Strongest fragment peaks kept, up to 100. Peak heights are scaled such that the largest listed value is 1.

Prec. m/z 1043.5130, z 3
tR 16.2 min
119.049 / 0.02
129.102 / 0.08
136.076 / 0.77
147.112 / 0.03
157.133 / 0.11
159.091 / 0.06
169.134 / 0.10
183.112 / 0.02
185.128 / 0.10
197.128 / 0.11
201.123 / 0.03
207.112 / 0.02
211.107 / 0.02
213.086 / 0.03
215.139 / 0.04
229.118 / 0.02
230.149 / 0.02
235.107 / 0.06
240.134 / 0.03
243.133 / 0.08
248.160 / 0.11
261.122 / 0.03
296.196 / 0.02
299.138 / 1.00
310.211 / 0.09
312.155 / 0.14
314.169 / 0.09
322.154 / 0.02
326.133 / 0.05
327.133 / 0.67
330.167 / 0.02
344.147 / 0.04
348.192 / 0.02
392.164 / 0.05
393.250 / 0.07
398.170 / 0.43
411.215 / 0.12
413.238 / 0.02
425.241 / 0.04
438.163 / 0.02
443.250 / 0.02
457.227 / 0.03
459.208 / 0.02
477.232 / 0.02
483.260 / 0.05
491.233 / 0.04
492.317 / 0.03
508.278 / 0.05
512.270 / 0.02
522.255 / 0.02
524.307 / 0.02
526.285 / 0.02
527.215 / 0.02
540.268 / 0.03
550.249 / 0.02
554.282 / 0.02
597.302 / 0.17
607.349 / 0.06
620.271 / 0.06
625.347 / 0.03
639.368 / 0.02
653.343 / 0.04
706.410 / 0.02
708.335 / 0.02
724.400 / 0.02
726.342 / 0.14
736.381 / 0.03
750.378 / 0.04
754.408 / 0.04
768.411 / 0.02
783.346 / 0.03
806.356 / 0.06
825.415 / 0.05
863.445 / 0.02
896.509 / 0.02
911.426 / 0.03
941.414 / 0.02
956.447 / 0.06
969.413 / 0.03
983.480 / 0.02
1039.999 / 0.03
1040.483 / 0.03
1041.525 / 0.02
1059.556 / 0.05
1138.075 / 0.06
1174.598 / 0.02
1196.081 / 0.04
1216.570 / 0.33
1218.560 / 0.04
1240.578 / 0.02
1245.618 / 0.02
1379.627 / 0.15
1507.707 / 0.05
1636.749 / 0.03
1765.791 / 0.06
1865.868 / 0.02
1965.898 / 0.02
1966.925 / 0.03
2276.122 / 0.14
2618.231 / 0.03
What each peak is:
147.11  y(1)
248.16  y(2)
597.30  y(4)
726.34  y(5)
825.42  y(6)
956.45  y(7)
1216.57  y(9)
1379.63  y(10)
1507.71  y(11)
1636.75  y(12)
1765.79  y(13)
1965.90  y(15)
983.48  y(15)++
1040.00  y(16)++
1138.08  y(18)++
2618.23  y(21)
327.13  b(2)
398.17  b(3)
129.10  y(1)-H2O
230.15  y(2)-H2O
708.34  y(5)-H2O
299.14  a(2)
157.13  internal AI-CO
169.13  internal PV-CO
183.11  internal TV-H2O
185.13  internal AI
197.13  internal PV
201.12  internal TV
207.11  internal YA-CO
211.11  internal EV-H2O
213.09  internal DP
215.14  internal LT
229.12  internal EV
235.11  internal YA
243.13  internal IE
261.12  internal YP
310.21  internal PVL
312.16  internal VDP
314.17  internal AIE
326.13  internal EVD-H2O
330.17  internal TVE
344.15  internal EVD
348.19  internal YAI
392.16  internal PYM
413.24  internal AIEV
425.24  internal DPVL
443.25  internal LTVE
457.23  internal IEVD
459.21  internal TVEE
477.23  internal YAIE
491.23  internal PYMV
550.25  internal EEKY
620.27  internal PYMVE
639.37  internal PVLTVE
806.36  internal PYMVEW
136.08  imm. Y
159.09  imm. W
Proposed peptide: YYAIEVDPVLTVEEKYPYMVEWYTK
Chance of being right: 99%
Chemical formula: C150H214N28O43S | Error: +1.0 ppm | Matched intensity: 80% | Bonds covered: 17 of 24 | Observed mass: 3127.517 Da | Order not fixed by the main ion series: E5-D7, P8-V9, T11-V12, P17-Y18, W22-Y23

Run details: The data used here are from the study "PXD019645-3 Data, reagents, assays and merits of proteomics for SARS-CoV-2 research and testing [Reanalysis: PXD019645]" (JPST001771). Sample conditions: material: cells. The peptides come from proteins digested with trypsin. For these measurements the instrument was Orbitrap Fusion Lumos.